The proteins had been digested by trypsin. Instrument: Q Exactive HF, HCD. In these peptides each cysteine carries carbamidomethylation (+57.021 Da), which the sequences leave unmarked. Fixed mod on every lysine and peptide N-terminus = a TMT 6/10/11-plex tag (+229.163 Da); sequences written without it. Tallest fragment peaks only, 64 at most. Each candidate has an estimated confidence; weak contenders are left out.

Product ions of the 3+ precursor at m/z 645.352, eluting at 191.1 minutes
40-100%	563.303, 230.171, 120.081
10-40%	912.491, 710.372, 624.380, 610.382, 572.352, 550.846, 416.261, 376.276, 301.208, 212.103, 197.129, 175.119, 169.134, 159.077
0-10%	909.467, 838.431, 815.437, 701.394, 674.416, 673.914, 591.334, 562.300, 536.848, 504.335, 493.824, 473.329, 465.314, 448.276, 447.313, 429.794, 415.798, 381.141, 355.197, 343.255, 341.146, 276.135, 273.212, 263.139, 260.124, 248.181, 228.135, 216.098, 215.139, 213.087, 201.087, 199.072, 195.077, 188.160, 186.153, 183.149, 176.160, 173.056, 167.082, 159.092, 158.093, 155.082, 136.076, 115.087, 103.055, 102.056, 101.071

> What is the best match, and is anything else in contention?
AFDFQALPNEGVGLAR [0.99]

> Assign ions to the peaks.
immonium Q: 101.07
immonium E: 102.06
immonium F: 120.08
y1-17: 158.09
y1: 175.12
int(PN): 212.10
tag ion: 230.17
a1: 273.21
int(FQ): 276.14
b1: 301.21
int(PNE): 341.15
y4: 416.26
b2: 448.28
b3: 563.30
y6: 572.35
y7: 701.39
b4: 710.37
y8: 815.44
b5: 838.43
b6: 909.47
y9: 912.49

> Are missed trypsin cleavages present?
No, none.

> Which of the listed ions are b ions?
b1, b2, b3, b4, b5 and b6.

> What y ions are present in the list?
y1, y4, y6, y7, y8 and y9.